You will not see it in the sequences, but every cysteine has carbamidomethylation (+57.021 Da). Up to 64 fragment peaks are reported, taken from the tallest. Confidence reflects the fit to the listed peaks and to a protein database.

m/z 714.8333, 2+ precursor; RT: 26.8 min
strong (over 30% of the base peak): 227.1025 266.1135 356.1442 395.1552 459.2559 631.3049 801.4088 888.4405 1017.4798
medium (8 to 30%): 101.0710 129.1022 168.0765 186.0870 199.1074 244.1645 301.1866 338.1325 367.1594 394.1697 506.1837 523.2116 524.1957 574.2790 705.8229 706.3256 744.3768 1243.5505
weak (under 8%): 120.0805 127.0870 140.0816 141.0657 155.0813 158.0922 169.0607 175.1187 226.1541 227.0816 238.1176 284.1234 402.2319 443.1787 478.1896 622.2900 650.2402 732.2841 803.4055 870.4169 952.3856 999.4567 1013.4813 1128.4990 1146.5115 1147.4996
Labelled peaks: a1 at 101.0710 | internal-GP-CO at 127.0870 | y1-H2O at 129.1022 | internal-GP at 155.0813 | a2 at 158.0922 | b2-H2O at 168.0765 | b2-NH3 at 169.0607 | b2 at 186.0870 | internal-PE-CO at 199.1074 | y2-H2O at 226.1541 | internal-PE at 227.1025 | y2 at 244.1645 | b3-NH3 at 266.1135 | internal-GPE at 284.1234 | y3 at 301.1866 | internal-PEE-H2O at 338.1325 | internal-PEE at 356.1442 | b4-H2O at 394.1697 | b4-NH3 at 395.1552 | y4 at 402.2319 | internal-PEES at 443.1787 | y5 at 459.2559 | b5-H2O at 523.2116 | b5-NH3 at 524.1957 | y6 at 574.2790 | y13 2+ at 622.2900 | y7 at 631.3049 | precursor-H2O 2+ at 705.8229 | precursor-NH3 2+ at 706.3256 | y8 at 744.3768 | y9 at 801.4088 | y10-H2O at 870.4169 | y10 at 888.4405 | b10-H2O at 952.3856 | y11-H2O at 999.4567 | y11 at 1017.4798 | y12 at 1146.5115
Matches:
  QGPEESGLGDGTGPK | 0.99
Modified residues: none; Elemental formula: C58H93N17O25; Calculated monoisotopic mass: 1427.6529 Da; Error: -0.6 ppm; Matched intensity: 89%; Bond coverage: 12 of 14; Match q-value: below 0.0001; Protein: Unconventional myosin-XVIIIa (MYO18A, Q92614); Residues: 731-745; Protein's organism: Homo sapiens; Measured neutral mass: 1427.652 Da

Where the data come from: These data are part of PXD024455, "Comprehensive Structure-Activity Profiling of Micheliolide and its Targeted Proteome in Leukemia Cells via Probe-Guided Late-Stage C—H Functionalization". The biological material was derived from Homo sapiens. The sample: strain: M9-ENL1; material: cell lysate; extract: neutravidin pull-down with biotinylated micheliolide probe. Proteins were digested with trypsin. Mass spectrometer Q Exactive Plus, fragmentation HCD.